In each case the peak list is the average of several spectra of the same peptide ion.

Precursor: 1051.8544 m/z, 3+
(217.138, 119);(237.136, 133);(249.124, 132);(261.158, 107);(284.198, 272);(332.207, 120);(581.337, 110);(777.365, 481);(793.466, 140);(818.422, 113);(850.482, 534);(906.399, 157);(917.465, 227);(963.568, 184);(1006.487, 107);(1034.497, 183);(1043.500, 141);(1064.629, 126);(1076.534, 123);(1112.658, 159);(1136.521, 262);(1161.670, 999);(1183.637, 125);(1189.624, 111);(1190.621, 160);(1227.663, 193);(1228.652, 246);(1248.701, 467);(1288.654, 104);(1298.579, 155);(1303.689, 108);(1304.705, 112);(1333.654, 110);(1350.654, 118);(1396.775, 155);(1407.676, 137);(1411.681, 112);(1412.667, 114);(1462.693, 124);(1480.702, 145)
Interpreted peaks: y(7) (793.466), y(8) (850.482), y(9) (963.568), y(10) (1064.629), y(11) (1161.670), y(11)++ (581.337), y(12) (1248.701), b(2) (249.124), b(13) (1412.667), GII internal (284.198)
Rank 1: FTDAQ[+0.9840]GNQHEGIITSGTFSPTLGYSIALAR
How sure: 0.40
Not ruled out: FTDAQGNQ[+0.9840]HEGIITSGTFSPTLGYSIALAR, probability 0.35; FTDAQGN[+0.9840]QHEGIITSGTFSPTLGYSIALAR, probability 0.15
Taxon: Escherichia coli

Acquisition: The sample was sourced from Escherichia coli. Dissociation method: HCD.